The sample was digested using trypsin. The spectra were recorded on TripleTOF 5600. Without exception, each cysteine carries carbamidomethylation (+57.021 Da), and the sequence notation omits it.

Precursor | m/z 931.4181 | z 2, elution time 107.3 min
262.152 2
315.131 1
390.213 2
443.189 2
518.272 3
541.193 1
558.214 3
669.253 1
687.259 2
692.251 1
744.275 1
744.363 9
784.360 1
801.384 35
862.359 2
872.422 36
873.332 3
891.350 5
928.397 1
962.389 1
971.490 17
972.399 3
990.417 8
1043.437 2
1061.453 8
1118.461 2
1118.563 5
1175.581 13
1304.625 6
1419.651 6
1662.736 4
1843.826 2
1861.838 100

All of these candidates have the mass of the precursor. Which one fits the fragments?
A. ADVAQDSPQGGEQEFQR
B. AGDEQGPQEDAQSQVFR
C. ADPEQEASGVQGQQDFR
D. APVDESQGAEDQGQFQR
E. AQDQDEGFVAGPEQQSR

The answer is E. b and y ions matched: 1 for A, 2 for B, 0 for C, 1 for D and 20 for E.

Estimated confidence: 99%
Peak assignments:
  262.15 y2
  315.13 b3
  390.21 y3
  443.19 b4
  518.27 y4
  541.19 b5-NH3
  558.21 b5
  669.25 b6-H2O
  687.26 b6
  744.28 b7
  744.36 y6
  784.36 y7-NH3
  801.38 y7
  872.42 y8
  873.33 b8-H2O
  891.35 b8
  971.49 y9
  972.40 b9-H2O
  990.42 b9
  1043.44 b10-H2O
  1061.45 b10
  1118.56 y10
  1175.58 y11
  1304.63 y12
  1419.65 y13
  1662.74 y15
  1861.84 precursor